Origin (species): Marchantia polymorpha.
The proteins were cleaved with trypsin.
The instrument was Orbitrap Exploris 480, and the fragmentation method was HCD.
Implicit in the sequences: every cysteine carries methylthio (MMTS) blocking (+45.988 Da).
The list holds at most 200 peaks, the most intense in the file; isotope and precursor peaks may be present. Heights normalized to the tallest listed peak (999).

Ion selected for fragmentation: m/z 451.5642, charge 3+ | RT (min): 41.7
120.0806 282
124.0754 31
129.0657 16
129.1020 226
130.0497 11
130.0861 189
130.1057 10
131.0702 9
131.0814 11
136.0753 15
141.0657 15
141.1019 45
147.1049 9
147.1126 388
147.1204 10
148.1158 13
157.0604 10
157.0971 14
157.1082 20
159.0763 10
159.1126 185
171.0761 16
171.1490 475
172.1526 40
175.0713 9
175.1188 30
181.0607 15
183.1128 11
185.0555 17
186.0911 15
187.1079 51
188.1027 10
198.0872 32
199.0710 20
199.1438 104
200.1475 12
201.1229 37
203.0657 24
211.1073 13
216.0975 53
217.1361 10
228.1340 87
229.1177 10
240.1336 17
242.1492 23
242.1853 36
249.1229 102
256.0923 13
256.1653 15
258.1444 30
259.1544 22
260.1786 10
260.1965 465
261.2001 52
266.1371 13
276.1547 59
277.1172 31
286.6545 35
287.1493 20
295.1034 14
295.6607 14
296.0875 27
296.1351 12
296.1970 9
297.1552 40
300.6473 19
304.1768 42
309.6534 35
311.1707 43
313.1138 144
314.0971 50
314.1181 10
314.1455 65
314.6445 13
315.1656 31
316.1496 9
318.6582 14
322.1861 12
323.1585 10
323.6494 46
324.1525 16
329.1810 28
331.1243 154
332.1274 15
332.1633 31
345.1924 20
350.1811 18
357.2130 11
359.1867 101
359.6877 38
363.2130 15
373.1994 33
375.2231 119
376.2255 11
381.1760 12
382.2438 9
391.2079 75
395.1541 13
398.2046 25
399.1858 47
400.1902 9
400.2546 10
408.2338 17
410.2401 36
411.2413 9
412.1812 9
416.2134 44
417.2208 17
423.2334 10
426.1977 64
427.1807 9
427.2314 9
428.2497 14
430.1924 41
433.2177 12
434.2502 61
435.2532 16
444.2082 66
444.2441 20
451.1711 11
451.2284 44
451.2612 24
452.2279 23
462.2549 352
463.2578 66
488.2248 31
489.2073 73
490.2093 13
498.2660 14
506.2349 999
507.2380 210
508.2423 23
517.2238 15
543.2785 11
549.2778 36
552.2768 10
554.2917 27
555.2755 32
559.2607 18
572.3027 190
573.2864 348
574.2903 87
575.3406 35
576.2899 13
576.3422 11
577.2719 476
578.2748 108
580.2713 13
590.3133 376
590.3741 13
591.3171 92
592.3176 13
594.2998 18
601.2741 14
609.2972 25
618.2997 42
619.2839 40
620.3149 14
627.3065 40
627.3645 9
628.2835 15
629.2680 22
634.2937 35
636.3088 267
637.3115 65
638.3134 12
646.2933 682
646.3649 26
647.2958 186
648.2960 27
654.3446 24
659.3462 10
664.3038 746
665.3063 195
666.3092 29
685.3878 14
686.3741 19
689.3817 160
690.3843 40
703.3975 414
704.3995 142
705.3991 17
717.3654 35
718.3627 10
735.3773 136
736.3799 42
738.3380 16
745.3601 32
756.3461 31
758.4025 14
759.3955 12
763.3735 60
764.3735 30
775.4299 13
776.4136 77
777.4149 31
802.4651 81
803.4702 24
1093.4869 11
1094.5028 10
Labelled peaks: y1 = 147.1126; y2 = 260.1965; y3 = 375.2231; y4 = 462.2549; y5 = 590.3133; y5 2+ = 295.6607; y6 = 689.3817; y6 2+ = 345.1924; y7 = 776.4136; b2 = 304.1768; b3 = 391.2079; b4 = 506.2349; b5 = 577.2719; b6 = 664.3038; b7 = 763.3735; b10 = 1093.4869; y1-H2O = 129.1020; y1-NH3 = 130.0861; y2-H2O = 242.1853; y3-H2O = 357.2130; y4-H2O = 444.2441; y5-H2O = 572.3027; y5-NH3 = 573.2864; y5-H2O 2+ = 286.6545; y7-H2O = 758.4025; b2-NH3 = 287.1493; b3-H2O = 373.1994; b4-H2O = 488.2248; b4-NH3 = 489.2073; b5-H2O = 559.2607; b6-H2O = 646.2933; b6-H2O 2+ = 323.6494; b7-H2O = 745.3601; a3 = 363.2130; a5 = 549.2778; a6 = 636.3088; a7 = 735.3773; int. AS-CO = 131.0814; int. AS-H2O = 141.0657; int. AS = 159.0763; int. SV-CO = 159.1126; int. SD-CO = 175.0713; int. SD-H2O = 185.0555; int. SV = 187.1079; int. QS-CO = 188.1027; int. QS-H2O = 198.0872; int. DI-CO = 201.1229; int. SD = 203.0657; int. QS = 216.0975; int. VQ = 228.1340; int. DI = 229.1177; int. ASV-H2O = 240.1336; int. ASV = 258.1444; int. SVQ-H2O = 297.1552; int. QSD-H2O = 313.1138; int. SVQ = 315.1656; int. SDI = 316.1496; int. QSD = 331.1243; int. VQSD = 430.1924; int. QSDI = 444.2082; imm(F) = 120.0806; y1-H2O isotope = 130.1057; y1 isotope = 148.1158; y2 isotope = 261.2001; int. QSD-H2O isotope = 314.1181; b6-H2O 2+ isotope = 324.1525; int. QSD isotope = 332.1274; y3 isotope = 376.2255; y4 isotope = 463.2578; b4-NH3 isotope = 490.2093; b4 isotope = 507.2380; b4 2nd isotope = 508.2423; y5-NH3 isotope = 574.2903; b5 isotope = 578.2748; y5 isotope = 591.3171; y5 2nd isotope = 592.3176; a6 isotope = 637.3115; a6 2nd isotope = 638.3134; b6-H2O isotope = 647.2958; b6-H2O 2nd isotope = 648.2960; b6 isotope = 665.3063; b6 2nd isotope = 666.3092; y6 isotope = 690.3843; a7 isotope = 736.3799; b7 isotope = 764.3735; y7 isotope = 777.4149
Match: RFSDASVQSDIK 0.99
Mods: none
Formula: C57H93N17O21
Calculated mass: 1351.6732 Da
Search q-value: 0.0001
Protein's organism: Marchantia polymorpha
Measured neutral mass: 1351.671 Da
Order not shown by the fragments: R1-F2
Looks chimeric with: VVGAISVEK/2 at m/z 451.27, with b2 = 199.1438; b3 = 256.1653; y2 = 276.1547; y5 = 575.3406; y7 = 703.3975; y8 = 802.4651